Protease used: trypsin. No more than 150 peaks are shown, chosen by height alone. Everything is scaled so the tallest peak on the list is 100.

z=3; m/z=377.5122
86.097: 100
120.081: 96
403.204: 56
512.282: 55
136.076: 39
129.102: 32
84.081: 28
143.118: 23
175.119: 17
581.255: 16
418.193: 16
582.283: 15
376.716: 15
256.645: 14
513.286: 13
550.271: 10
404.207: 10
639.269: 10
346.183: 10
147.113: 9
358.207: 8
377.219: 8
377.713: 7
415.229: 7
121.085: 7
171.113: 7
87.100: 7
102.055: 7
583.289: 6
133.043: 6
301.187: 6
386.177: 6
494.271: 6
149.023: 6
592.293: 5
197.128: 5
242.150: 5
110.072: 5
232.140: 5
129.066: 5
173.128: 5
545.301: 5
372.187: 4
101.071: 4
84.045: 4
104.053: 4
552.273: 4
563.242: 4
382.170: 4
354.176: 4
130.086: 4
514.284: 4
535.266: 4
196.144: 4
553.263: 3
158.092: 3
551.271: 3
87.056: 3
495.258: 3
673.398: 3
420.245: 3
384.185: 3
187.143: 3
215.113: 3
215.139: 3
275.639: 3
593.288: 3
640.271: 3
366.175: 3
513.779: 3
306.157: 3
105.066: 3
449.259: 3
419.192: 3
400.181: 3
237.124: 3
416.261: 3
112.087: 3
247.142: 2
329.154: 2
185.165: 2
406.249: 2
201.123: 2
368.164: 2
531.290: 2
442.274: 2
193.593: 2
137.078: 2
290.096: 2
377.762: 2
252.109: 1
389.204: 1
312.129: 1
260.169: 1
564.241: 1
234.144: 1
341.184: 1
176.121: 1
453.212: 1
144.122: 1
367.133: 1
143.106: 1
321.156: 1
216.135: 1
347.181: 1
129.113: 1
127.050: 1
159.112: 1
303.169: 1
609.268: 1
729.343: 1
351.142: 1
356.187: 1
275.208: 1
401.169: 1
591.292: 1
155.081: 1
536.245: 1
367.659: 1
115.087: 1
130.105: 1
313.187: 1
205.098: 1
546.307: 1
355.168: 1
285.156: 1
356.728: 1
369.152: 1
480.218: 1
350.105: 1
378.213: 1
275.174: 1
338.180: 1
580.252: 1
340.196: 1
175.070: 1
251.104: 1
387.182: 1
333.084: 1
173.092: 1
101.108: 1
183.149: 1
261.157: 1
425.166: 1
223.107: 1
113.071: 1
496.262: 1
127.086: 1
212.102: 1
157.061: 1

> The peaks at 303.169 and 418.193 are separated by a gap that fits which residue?
Gap: 115.024 | Match: aspartate (D) | Residue mass: 115.027

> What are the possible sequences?
KSSDYFGNGR
Confidence: 99%

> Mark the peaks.
84.081  imm(K-NH3)
87.056  imm(N)
101.108  a1
112.087  imm(R-NH3)
120.081  imm(F)
121.085  imm(F) M+1
129.113  imm(R)
136.076  imm(Y)
137.078  imm(Y) M+1
158.092  y1-NH3
175.119  y1
176.121  y1 M+1
193.593  y4-NH3++
215.113  y2-NH3
216.135  b2
232.140  y2
275.174  a3
275.639  y5++
285.156  b3-H2O
290.096  int(SSD)
303.169  b3
329.154  y3-NH3
346.183  y3
386.177  y4-NH3
387.182  y4-NH3 M+1
400.181  b4-H2O
401.169  b4-NH3
403.204  y4
404.207  y4 M+1
418.193  b4
419.192  b4 M+1
550.271  y5
551.271  y5 M+1
553.263  a5
563.242  b5-H2O
564.241  b5-H2O M+1
581.255  b5

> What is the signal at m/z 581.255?
m/z 581.255 is identified as b5, representing the first 5 residues (KSSDY), charge 1+.